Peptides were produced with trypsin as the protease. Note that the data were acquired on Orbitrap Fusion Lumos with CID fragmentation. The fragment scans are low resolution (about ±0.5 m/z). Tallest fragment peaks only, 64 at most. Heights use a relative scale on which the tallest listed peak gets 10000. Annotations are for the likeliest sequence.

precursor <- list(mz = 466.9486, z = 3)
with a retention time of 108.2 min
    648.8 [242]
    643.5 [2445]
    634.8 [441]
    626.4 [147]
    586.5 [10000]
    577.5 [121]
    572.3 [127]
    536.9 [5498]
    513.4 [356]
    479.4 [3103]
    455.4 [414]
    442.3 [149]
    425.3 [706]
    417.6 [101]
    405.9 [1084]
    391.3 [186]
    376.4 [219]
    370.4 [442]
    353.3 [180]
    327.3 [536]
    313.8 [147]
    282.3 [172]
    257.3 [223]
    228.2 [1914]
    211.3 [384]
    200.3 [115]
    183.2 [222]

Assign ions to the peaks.
376.4 (y(1) +K[TMT6plex]) | 513.4 (y(2) +H) | 257.3 (y(2)++) | 370.4 (y(4)++ +LI) | 405.9 (y(5)++ +A) | 479.4 (y(6)++ +F) | 536.9 (y(7)++ +D) | 586.5 (y(8)++ +V) | 643.5 (y(9)++ +N) | 228.2 (b(2) +LN) | 327.3 (b(3) +V) | 442.3 (b(4) +D) | 211.3 (b(2)-NH3) | 425.3 (b(4)-NH3)

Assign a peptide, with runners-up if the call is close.
#1 LNVDFALIHK[TMT6plex], 99%

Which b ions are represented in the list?
b2, b3 and b4.